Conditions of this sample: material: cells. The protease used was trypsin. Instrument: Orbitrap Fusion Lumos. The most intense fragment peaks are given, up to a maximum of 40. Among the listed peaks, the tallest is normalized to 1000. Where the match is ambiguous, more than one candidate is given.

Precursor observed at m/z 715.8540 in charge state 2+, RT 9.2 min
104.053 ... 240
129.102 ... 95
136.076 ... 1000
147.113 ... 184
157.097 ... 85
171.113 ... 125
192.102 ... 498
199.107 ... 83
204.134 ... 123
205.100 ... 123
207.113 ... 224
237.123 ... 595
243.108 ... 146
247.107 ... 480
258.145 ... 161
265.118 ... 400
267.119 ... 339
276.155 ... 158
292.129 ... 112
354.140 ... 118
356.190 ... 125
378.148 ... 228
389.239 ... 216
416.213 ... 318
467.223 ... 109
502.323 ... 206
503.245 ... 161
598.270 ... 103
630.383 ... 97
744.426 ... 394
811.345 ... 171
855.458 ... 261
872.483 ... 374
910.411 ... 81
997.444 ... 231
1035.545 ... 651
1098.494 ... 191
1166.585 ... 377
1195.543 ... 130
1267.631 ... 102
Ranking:
1. YTMYQNQLLEK, 99%
Modified residues: none
Elemental formula: C64H99N15O20S
Matched intensity: 67%
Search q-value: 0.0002
Neutral mass: 1429.693 Da
Stretches of unproven order: none
Fragment ions: imm. M = 104.053, y1-H2O+ = 129.102, imm. Y = 136.076, y1+ = 147.113, a2+ = 237.123, int QN = 243.108, b2-H2O+ = 247.107, y2-H2O+ = 258.145, b2+ = 265.118, y2+ = 276.155, int YQ = 292.129, int NQL = 356.190, b3-H2O+ = 378.148, y3+ = 389.239, y4+ = 502.323, y5+ = 630.383, y6+ = 744.426, y7-NH3+ = 855.458, y7+ = 872.483, y8+ = 1035.545, y9+ = 1166.585, y10+ = 1267.631